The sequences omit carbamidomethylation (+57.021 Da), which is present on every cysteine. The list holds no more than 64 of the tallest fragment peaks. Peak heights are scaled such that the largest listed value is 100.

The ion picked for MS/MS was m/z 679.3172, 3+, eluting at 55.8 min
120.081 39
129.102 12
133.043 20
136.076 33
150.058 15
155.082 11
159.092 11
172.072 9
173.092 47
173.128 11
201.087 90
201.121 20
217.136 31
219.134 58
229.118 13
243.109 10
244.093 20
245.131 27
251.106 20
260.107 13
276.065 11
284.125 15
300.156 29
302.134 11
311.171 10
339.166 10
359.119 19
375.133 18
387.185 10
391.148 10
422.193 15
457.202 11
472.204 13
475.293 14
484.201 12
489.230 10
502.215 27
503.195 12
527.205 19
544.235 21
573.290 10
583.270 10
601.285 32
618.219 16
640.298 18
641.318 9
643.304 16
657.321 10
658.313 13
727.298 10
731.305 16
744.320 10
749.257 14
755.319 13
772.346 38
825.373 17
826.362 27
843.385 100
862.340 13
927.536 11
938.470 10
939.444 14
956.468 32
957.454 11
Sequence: AEVSDVGNAILDGADCVMLS [99%]
Theoretical neutral mass: 2034.9238 Da
Precursor error: +2.9 ppm
Share of listed intensity explained: 66%
Bond coverage: 10 of 19
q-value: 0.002
From protein: Pyruvate kinase 1 (CDC19, P00549)
Residues: 313-332
Residues whose order the peaks leave open: A1-E2, L11-M18, L19-S20
Fragment ions:
120.081 39 ?
129.102 12 ?
133.043 20 imm C(cam)
136.076 33 ?
150.058 15 ?
155.082 11 ?
159.092 11 ?
172.072 9 int. GN
173.092 47 a2+
173.128 11 ?
201.087 90 b2+
201.121 20 y2-H2O+
217.136 31 int. ML-CO
219.134 58 y2+
229.118 13 int. EV
243.109 10 int. GNA
244.093 20 int. DGA
245.131 27 int. ML
251.106 20 ?
260.107 13 int. CV
276.065 11 int. DC
284.125 15 int. VSD-H2O
300.156 29 b3+
302.134 11 int. VSD
311.171 10 ?
339.166 10 ?
359.119 19 int. DGAD
375.133 18 int. DCV
387.185 10 b4+
391.148 10 int. CVM
422.193 15 ?
457.202 11 ?
472.204 13 ?
475.293 14 ?
484.201 12 b5-H2O+
489.230 10 ?
502.215 27 b5+
503.195 12 ?
527.205 19 ?
544.235 21 ?
573.290 10 a6+
583.270 10 b6-H2O+
601.285 32 b6+
618.219 16 ?
640.298 18 b7-H2O+
641.318 9 ?
643.304 16 ?
657.321 10 ?
658.313 13 b7+
727.298 10 ?
731.305 16 ?
744.320 10 ?
749.257 14 ?
755.319 13 b8-NH3+
772.346 38 b8+
825.373 17 b9-H2O+
826.362 27 b9-NH3+
843.385 100 b9+
862.340 13 ?
927.536 11 ?
938.470 10 ?
939.444 14 b10-NH3+
956.468 32 b10+
957.454 11 ?

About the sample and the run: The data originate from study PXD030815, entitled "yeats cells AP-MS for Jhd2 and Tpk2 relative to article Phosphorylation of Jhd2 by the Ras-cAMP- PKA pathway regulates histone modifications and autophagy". The biological source of the sample is Saccharomyces cerevisiae. Experimental condition: material: affinity-purified protein complexes from cell lysate; medium: YPD rich medium; time: grown to OD600 1.0; extract: anti-FLAG or IgG bead affinity purification, on-bead trypsin digest. The peptides result from digestion with trypsin. Instrument: Q Exactive HF, HCD.